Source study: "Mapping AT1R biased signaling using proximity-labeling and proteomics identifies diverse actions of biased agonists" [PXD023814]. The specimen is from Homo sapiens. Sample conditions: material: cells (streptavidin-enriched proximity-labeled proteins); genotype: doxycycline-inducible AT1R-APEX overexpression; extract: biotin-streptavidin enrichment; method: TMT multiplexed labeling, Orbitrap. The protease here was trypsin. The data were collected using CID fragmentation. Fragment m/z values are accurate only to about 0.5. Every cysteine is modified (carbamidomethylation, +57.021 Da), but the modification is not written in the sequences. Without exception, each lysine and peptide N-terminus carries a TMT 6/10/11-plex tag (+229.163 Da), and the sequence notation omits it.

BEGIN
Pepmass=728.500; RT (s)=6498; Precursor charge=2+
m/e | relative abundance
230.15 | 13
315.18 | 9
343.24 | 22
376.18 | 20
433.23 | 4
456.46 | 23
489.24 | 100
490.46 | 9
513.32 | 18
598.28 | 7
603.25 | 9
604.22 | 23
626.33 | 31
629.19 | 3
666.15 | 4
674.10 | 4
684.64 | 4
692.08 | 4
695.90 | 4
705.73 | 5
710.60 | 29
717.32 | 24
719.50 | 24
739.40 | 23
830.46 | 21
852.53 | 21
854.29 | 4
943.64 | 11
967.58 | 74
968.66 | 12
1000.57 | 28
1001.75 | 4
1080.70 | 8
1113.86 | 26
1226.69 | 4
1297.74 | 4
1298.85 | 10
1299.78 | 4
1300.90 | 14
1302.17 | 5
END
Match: LLGLLLDLK
ID confidence: almost certain
Modifications: only the fixed ones; Intensity explained: 76%; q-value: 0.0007; Taxon: Homo sapiens; Measured neutral mass: 1454.985 Da; Specificity: one end was not made by the enzyme
Fragment annotation:
- 376.18: y(1)
- 489.24: y(2)
- 604.22: y(3)
- 717.32: y(4)
- 830.46: y(5)
- 943.64: y(6)
- 1000.57: y(7)
- 1113.86: y(8)
- 343.24: b(1)
- 513.32: b(3)
- 626.33: b(4)
- 739.40: b(5)
- 852.53: b(6)
- 967.58: b(7)
- 1080.70: b(8)
- 315.18: a(1)
- 598.28: a(4)
- 719.50: p-H2O(2+)
- 968.66: b(7) isotope
- 1001.75: y(7) isotope